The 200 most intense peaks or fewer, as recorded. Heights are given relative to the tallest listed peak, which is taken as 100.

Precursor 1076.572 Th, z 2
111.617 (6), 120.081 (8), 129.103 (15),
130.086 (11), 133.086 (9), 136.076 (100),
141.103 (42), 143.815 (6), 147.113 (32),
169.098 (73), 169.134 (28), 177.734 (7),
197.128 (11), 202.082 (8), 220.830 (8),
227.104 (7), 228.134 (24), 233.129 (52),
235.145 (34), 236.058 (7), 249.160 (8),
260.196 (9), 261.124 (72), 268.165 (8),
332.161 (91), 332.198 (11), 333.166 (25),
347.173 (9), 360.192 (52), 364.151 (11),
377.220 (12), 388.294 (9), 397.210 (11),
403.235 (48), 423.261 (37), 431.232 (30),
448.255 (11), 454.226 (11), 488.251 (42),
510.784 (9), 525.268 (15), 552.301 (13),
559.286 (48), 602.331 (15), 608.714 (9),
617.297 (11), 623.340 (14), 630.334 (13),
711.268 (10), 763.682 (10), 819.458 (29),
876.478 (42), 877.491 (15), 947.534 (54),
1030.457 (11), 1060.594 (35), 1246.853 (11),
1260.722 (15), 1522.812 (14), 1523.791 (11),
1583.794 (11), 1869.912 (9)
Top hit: APYVQAFDSLLAGPVAEYLK (99%)
Mods: none
Molecular formula: C102H154N22O29
From protein: Adenylyl cyclase-associated protein 1 (CAP1, Q01518)
Position in protein: 41-60
Protein's organism: Homo sapiens
Order not fixed by the main ion series: A1-P2, F7-D8, S9-L10, P14-V15
Peak assignments:
y1	147.113
y2	260.196
y3	423.261
y4	552.301
y5	623.340
y7	819.458
y8	876.478
y9	947.534
y10	1060.594
y12	1260.722
y14	1522.812
b2	169.098
b3	332.161
b4	431.232
b5	559.286
b6	630.334
y1-H2O	129.103
y1-NH3	130.086
b16-NH3	1583.794
a2	141.103
a4	403.235
a6	602.331
PV-CO internal	169.134
PV internal	197.128
VQ internal	228.134
PY-CO internal	233.129
PY internal	261.124
PVA internal	268.165
QAF internal	347.173
PYV internal	360.192
AEY internal	364.151
PVAE internal	397.210
PYVQ internal	488.251
F immonium	120.081
Y immonium	136.076
b3 isotope	333.166

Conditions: Taxonomy: Homo sapiens. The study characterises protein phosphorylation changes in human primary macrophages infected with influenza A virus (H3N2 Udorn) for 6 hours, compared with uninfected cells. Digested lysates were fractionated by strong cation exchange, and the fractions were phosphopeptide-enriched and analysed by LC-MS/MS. Experimental condition: material: primary macrophages; treatment: influenza A virus infection (H3N2 Udorn); time: 6 h; extract: phosphopeptide enrichment (iron affinity); method: Q Exactive positive DDA top10 HCD, 110 min gradient. Precursors were fragmented using HCD.